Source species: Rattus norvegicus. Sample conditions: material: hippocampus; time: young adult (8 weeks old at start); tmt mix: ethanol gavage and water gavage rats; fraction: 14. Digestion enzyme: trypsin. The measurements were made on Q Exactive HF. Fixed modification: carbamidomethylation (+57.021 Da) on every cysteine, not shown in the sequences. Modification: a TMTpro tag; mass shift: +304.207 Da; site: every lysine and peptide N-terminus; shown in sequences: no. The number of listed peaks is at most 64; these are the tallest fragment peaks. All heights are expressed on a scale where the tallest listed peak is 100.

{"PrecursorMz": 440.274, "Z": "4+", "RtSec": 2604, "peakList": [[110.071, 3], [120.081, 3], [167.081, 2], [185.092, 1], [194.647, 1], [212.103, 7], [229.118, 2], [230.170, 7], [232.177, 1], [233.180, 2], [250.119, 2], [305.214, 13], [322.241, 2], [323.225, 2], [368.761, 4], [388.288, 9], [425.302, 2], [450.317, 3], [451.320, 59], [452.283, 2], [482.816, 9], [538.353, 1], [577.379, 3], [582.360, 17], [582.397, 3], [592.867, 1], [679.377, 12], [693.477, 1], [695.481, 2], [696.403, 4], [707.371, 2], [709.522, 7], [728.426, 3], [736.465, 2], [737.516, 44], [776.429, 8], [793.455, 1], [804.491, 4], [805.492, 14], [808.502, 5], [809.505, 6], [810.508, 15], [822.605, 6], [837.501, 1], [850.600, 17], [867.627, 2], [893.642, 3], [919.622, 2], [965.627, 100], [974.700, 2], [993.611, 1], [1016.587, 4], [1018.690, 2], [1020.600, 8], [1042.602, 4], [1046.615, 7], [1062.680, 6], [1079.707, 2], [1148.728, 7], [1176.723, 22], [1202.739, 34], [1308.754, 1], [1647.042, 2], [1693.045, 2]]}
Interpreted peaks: y1+ +K (451.320), y2+ +M (582.360), y3+ +N (696.403), y4+ +P (793.455), b1+ +K (737.516), b2+ +I (850.600), b3+ +D (965.627), b4+ +P (1062.680), b5+ +N (1176.723), y3-NH3+ (679.377), y4-NH3+ (776.429), a1+ (709.522), a2+ (822.605), a5+ (1148.728), int(PN) (212.103), int(ID) (229.118), tag ion (305.214)
Sequence: KIDPNMK, confident, 99%
PTMs: only the fixed ones
Explained intensity: 63%
Bond coverage: 6 of 6
From protein: Cytoplasmic dynein 1 light intermediate chain 1 (Dync1li1, Q9QXU8)
Protein's organism: Rattus norvegicus
Order taken from the database: none